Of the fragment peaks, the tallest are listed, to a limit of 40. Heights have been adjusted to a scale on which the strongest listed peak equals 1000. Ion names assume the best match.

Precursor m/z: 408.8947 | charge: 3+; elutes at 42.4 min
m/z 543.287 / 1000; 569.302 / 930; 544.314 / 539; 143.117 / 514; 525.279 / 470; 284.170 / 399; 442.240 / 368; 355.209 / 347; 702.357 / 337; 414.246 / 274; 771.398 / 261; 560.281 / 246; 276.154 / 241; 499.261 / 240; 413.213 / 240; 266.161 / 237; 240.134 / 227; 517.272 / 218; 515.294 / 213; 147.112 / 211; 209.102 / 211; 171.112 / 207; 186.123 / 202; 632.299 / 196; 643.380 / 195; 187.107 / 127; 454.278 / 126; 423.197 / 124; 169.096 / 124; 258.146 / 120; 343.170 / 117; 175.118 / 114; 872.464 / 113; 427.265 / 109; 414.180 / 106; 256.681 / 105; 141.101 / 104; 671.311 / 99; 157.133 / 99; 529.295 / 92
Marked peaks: y1 +K (147.112); y2 +H (284.170); y3 +A (355.209); y4 +V (454.278); y5 +D (569.302); b3 +ERG (343.170); b4 +V (442.240); b5 +T (543.287); b7 +ID (771.398); y2-H2O (266.161); y5-H2O^2 (276.154); b5-H2O (525.279); a4 (414.246); a5 (515.294); VA-CO internal (143.117); VA internal (171.112); AH internal (209.102); GVT-H2O internal (240.134); GVT internal (258.146); DVAH internal (423.197)
Candidates, best first:
#1 ERGVTIDVAHK - near certain, 99%
Mods: none
Chemical formula: C52H89N17O17
Calculated monoisotopic mass: 1223.6622 Da
Cleavages seen: 8 of 10
Source protein: Elongation factor 1-alpha (tuf, M9SC82)
Location: 67-77

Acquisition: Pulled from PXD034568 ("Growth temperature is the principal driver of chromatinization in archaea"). Experimental condition: organism: Methanomassiliicoccus luminyensis; strain: DSM 25720; material: cells; extract: whole cell extract; time: 10 days growth. Enzyme used for proteolysis: trypsin. Data were collected with HCD fragmentation on Q Exactive.